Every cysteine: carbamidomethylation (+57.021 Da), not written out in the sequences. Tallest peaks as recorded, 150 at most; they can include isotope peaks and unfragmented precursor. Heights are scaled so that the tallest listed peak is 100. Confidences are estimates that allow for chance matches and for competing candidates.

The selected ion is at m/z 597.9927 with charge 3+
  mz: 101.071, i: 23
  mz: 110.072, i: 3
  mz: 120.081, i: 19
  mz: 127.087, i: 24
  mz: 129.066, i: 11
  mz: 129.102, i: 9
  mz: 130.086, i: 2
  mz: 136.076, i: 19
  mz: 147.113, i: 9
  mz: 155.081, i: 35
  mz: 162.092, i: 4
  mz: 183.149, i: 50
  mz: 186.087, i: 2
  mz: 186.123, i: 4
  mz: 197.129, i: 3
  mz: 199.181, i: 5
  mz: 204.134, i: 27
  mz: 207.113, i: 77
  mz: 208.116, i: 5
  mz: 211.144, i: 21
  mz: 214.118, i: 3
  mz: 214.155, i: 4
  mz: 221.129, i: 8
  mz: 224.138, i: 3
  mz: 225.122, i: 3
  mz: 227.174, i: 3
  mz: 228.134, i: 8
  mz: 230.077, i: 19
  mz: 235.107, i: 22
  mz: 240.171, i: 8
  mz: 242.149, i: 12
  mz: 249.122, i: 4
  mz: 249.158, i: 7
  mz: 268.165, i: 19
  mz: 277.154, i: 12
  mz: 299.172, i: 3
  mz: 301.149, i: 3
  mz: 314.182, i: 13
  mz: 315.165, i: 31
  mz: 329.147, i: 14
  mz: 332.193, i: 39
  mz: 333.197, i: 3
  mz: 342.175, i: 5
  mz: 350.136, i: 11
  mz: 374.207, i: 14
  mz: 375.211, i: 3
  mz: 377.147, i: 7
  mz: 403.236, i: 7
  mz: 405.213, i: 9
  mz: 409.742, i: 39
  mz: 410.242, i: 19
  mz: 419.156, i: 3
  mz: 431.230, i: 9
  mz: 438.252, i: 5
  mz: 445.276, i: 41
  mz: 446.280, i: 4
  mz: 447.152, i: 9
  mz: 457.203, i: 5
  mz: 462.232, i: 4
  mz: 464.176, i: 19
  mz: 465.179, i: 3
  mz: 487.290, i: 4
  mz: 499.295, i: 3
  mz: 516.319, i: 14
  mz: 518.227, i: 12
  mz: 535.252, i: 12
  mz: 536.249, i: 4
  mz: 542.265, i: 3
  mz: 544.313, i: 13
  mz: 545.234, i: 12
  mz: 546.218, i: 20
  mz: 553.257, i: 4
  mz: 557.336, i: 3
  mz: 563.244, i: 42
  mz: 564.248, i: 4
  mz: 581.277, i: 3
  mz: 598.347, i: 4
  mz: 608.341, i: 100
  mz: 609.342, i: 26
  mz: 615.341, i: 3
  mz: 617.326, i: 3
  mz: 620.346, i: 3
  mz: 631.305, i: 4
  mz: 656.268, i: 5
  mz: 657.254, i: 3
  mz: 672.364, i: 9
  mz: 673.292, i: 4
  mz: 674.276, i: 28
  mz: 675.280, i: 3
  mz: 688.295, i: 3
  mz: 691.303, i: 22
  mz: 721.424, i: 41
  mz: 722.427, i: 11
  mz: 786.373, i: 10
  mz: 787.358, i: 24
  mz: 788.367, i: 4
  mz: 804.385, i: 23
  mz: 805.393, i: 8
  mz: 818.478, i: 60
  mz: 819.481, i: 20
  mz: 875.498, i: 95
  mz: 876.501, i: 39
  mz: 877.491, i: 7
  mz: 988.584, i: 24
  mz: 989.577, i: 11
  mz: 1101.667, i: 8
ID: SFDNVQLLGPIYLQGK (99%)
Precursor error: -0.2 ppm; Bond coverage: 14 of 15; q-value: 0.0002
Annotation: 101.071 = imm. Q, 120.081 = imm. F, 127.087 = GP-CO internal, 129.102 = y1-H2O, 130.086 = y1-NH3, 136.076 = imm. Y, 147.113 = y1, 155.081 = GP internal, 183.149 = PI-CO internal, 186.087 = QG internal, 186.123 = y2-H2O, 199.181 = LL-CO internal, 204.134 = y2, 207.113 = a2, 208.116 = a2 isotope, 211.144 = PI internal, 214.118 = NV internal, 214.155 = QL-CO internal, 227.174 = LL internal, 228.134 = VQ internal, 230.077 = DN internal, 235.107 = b2, 242.149 = QL internal, 249.158 = IY-CO internal, 268.165 = LGP internal, 277.154 = IY internal, 299.172 = LQG internal, 314.182 = y3-H2O, 315.165 = y3-NH3, 329.147 = DNV internal, 332.193 = y3, 333.197 = y3 isotope, 342.175 = NVQ internal, 350.136 = b3, 374.207 = PIY internal, 375.211 = PIY internal isotope, 377.147 = FDN internal, 405.213 = YLQ internal, 409.742 = y7^2+, 410.242 = y7^2+ isotope, 431.230 = GPIY internal, 438.252 = y8^2+, 445.276 = y4, 446.280 = y4 isotope, 447.152 = b4-NH3, 457.203 = DNVQ internal, 462.232 = YLQG internal, 464.176 = b4, 465.179 = b4 isotope, 487.290 = PIYL internal, 535.252 = a5, 545.234 = b5-H2O, 546.218 = b5-NH3, 563.244 = b5, 564.248 = b5 isotope, 608.341 = y5, 609.342 = y5 isotope, 673.292 = b6-H2O, 674.276 = b6-NH3, 675.280 = b6-NH3 isotope, 691.303 = b6, 721.424 = y6, 722.427 = y6 isotope, 786.373 = b7-H2O, 787.358 = b7-NH3, 788.367 = b7-NH3 isotope, 804.385 = b7, 805.393 = b7 isotope, 818.478 = y7, 819.481 = y7 isotope, 875.498 = y8, 876.501 = y8 isotope, 988.584 = y9, 1101.667 = y10

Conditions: Sample from Aedes aegypti aegypti. Sample details: material: eggshell from mature ovarian follicles; extract: 6 M guanidine hydrochloride extraction, gel band; time: 4 days after blood meal. Digestion was done with trypsin. Tandem mass spectra were obtained on Q Exactive Plus.